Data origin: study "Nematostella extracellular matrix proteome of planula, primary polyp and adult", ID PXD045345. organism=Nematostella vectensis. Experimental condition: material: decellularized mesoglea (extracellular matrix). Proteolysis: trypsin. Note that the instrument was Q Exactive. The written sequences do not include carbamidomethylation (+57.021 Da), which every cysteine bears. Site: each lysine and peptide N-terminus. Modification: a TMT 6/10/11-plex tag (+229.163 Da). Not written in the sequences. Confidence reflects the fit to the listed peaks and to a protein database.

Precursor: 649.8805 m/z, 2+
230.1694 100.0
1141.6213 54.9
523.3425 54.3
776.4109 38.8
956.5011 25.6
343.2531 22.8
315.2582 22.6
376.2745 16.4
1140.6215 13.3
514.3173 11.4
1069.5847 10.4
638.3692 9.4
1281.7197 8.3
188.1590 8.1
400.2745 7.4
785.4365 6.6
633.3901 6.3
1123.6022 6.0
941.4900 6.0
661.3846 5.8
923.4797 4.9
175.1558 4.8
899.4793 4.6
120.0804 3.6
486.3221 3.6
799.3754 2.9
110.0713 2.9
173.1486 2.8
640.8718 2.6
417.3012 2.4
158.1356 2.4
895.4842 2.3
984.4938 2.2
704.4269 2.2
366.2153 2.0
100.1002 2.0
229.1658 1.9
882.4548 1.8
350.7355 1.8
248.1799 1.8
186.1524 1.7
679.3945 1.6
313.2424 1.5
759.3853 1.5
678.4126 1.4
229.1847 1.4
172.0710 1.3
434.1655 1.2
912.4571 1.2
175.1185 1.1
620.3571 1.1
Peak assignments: 376.2745 (y1), 523.3425 (y2), 638.3692 (y3), 785.4365 (y4), 899.4793 (y5), 956.5011 (y6), 343.2531 (b1), 400.2745 (b2), 514.3173 (b3), 661.3846 (b4), 776.4109 (b5), 923.4797 (b6), 620.3571 (y3-H2O), 882.4548 (y5-NH3), 759.3853 (b5-NH3), 315.2582 (a1), 486.3221 (a3), 633.3901 (a4), 895.4842 (a6), 640.8718 (parent-H2O++), 172.0710 (GN internal), 434.1655 (GNFD internal), 120.0804 (immonium F), 230.1694 (intact tag)
Best candidate: IGNFDFK
Confidence: 99%
Calculated monoisotopic mass: 1297.7436 Da
Error: +2.2 ppm
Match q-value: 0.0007
Source protein: Delta(14)-sterol reductase (NEMVEDRAFT_v1g136737, A7SXI1)
Position in protein: 190-196
Taxon: Nematostella vectensis
Precursor neutral mass: 1297.746 Da
Stretches of unproven order: none